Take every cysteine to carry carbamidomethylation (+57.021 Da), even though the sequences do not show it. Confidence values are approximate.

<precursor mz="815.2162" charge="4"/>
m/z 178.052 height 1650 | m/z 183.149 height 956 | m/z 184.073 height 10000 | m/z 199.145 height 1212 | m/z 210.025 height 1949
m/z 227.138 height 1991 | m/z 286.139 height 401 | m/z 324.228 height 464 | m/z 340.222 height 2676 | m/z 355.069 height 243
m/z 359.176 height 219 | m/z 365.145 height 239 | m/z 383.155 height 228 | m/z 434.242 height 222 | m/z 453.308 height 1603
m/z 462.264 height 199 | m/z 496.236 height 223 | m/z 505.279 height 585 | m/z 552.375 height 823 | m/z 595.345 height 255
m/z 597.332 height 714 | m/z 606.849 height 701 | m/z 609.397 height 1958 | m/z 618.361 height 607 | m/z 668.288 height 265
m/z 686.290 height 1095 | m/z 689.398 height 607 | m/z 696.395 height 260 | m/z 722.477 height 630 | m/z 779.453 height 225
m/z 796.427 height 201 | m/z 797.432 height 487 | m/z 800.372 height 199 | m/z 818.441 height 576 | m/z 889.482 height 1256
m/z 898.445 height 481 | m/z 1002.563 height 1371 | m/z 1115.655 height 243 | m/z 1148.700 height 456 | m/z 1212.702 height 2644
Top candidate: (+26)-SLILVGLAQNLPDSTLGDLVPLIAEALAMGVK (0.90)
Monoisotopic mass: 3256.8356 Da
Explained intensity: 52%
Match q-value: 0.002
Order not fixed by the main ion series: S1-L2, A8-L11, P12-V20, M29-K32
Peak labels:
199.15,a(2)
227.14,b(2)
286.14,LGD internal
324.23,PLI internal
340.22,b(3)
359.18,AMGV internal
434.24,y(4)
453.31,b(4)
505.28,y(5)
552.38,b(5)
595.35,PLIAEA internal
606.85,y(12)^2
609.40,b(6)
618.36,y(6)
689.40,y(7)
722.48,b(7)
818.44,y(8)
889.48,y(9)
1002.56,y(10)
1115.66,y(11)
1148.70,b(11)
1212.70,y(12)

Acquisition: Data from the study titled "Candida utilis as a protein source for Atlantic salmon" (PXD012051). Species of origin: Salmo salar. Recorded for this sample: material: blood plasma. Peptides were generated by digestion with trypsin. These spectra were measured on Q Exactive.